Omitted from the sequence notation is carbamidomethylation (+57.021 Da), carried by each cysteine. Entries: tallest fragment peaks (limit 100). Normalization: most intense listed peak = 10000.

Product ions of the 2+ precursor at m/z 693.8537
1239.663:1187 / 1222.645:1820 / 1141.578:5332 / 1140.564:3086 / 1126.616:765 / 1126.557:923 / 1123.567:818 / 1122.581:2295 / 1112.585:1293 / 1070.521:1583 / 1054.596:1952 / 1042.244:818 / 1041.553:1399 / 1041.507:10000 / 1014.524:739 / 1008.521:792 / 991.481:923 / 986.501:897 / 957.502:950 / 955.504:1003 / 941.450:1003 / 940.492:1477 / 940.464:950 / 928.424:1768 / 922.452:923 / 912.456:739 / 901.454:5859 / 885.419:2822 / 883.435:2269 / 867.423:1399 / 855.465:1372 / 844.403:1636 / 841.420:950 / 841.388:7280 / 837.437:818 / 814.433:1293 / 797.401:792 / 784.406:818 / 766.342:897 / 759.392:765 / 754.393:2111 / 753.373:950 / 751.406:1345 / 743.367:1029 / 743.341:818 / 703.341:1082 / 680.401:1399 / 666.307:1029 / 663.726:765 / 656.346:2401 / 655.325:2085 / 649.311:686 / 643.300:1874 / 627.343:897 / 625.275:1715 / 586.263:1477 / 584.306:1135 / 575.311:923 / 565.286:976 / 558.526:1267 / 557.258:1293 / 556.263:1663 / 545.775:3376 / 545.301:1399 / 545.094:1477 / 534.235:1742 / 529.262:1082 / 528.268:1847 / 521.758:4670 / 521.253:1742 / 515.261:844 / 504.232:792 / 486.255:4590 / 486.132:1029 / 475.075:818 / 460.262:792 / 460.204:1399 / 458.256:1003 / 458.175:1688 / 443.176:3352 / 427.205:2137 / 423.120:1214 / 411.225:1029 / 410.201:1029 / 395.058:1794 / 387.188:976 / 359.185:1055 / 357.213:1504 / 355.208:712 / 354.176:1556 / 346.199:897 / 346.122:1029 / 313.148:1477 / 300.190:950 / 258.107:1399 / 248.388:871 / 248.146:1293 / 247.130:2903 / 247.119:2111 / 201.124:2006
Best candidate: SLVGEPTEDLVVE
Certainty: 99%
Molecular formula: C60H99N13O24; Bonds covered: 9 of 12; Protein's organism: Caulobacter vibrioides; Observed mass: 1385.693 Da; Cleavage: one end was not made by the enzyme
Ions assigned:
b2	201.12
y2	247.13
b3	300.19
int(TED)	346.12
y3	346.20
b4	357.21
int(PTED)	443.18
b5	486.26
int(PTEDL)	556.26
int(PTEDLV)	655.33
y6	703.34
y8-H2O	883.44
y8	901.45
b9	928.42
b10	1041.51
a11	1112.59
b11-H2O	1122.58
b11	1140.56
b12	1239.66

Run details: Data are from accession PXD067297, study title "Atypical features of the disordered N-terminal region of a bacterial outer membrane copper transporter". The sample was sourced from Caulobacter vibrioides NA1000. Sample details: strain: NA1000; medium: PYE. The digesting enzyme was trypsin. Instrument | timsTOF Pro.